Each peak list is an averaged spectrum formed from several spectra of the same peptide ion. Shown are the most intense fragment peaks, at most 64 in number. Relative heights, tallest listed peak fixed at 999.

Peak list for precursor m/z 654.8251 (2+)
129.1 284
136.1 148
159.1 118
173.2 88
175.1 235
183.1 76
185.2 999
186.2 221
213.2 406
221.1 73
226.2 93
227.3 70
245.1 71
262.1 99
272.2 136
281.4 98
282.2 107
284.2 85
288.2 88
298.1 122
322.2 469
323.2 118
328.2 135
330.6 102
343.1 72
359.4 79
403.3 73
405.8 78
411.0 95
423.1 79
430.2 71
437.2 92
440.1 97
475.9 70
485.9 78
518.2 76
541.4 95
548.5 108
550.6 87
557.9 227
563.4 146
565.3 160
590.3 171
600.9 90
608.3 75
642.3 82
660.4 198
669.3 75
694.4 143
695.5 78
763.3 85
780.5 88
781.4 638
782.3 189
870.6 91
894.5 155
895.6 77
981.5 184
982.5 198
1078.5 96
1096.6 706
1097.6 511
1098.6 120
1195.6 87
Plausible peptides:
  LVDSLSEQDFR (99%)
Theoretical neutral mass: 1307.6357 Da | From protein: IN2-2 protein (IN2-2, P49249) | Residues the ladder does not order: none
Labelled peaks: y1 at 175.1, a2 at 185.2, b2 at 213.2, y2 at 322.2, b3 at 328.2, y3 at 437.2, y4 at 565.3, y5 at 694.4, y5 M+1 at 695.5, y6 at 781.4, y6 M+1 at 782.3, y7 at 894.5, y7 M+1 at 895.6, y8 at 981.5, y9-H2O at 1078.5, y9 at 1096.6, y9 M+1 at 1097.6, y10 at 1195.6

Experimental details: Sample organism: Zea mays. Ions fragmented via HCD. Fragment m/z values are accurate only to about 0.5.